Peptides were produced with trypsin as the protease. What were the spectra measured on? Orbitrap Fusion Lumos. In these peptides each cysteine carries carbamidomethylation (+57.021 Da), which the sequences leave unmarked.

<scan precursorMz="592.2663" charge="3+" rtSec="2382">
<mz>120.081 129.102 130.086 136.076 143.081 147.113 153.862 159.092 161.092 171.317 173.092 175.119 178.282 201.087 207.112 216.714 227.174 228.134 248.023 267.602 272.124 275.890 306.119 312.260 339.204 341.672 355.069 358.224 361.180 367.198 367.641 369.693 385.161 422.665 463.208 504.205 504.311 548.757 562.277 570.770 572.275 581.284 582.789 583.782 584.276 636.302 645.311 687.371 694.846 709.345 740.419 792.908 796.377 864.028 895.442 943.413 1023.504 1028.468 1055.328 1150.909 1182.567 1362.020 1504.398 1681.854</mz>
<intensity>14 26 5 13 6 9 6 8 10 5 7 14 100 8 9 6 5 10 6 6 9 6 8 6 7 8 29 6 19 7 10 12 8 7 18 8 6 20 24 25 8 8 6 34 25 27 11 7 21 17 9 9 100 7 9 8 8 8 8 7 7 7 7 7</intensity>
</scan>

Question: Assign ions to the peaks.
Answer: 175.119 y1 +R | 463.208 y3 +CQ | 562.277 y4 +V | 709.345 y5 +F | 796.377 y6 +S | 895.442 y7 +V | 1023.504 y8 +Q | 636.302 y10^2 +TM[Oxidation] | 504.205 b5 | 161.092 a2 | 120.081 F immonium

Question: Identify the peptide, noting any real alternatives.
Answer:
1) TSNNSTM[Oxidation]QVSFVCQR [0.99]

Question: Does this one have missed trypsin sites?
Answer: Zero.

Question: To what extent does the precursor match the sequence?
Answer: Since the calculated m/z is 592.2664, the error works out to -0.2 ppm.

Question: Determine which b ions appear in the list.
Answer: b5.